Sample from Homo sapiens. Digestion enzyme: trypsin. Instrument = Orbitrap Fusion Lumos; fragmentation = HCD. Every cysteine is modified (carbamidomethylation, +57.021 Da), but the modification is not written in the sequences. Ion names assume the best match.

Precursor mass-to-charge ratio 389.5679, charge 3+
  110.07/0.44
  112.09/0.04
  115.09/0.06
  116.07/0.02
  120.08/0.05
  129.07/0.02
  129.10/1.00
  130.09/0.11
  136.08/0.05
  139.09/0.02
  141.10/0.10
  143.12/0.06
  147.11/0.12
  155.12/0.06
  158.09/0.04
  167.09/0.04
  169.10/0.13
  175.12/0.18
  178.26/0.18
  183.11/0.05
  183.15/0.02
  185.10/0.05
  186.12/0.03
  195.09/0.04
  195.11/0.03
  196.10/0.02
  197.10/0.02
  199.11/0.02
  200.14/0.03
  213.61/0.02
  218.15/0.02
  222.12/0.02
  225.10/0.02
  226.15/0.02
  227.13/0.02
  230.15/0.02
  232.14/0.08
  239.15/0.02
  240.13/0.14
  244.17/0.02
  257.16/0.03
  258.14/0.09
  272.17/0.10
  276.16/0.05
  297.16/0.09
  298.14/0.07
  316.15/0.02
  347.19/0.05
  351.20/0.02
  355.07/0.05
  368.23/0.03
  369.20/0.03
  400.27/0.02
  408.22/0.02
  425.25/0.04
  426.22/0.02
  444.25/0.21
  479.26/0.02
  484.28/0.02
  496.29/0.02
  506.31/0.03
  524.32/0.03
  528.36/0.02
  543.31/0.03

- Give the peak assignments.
  129.10: y1-H2O, 130.09: y1-NH3, 147.11: y1, 183.11: b2-NH3, 200.14: b2, 240.13: b5-NH3++, 258.14: y2-H2O, 276.16: y2, 347.19: y3, 351.20: b4-NH3, 368.23: b4, 444.25: y4, 479.26: b5-NH3, 484.28: y9++, 496.29: b5, 543.31: y5

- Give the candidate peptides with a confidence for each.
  {"KAPAQKVPAQ[+0.9840]K": "98%"}

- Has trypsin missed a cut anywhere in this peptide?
  The peptide has 2, after K1 and K6.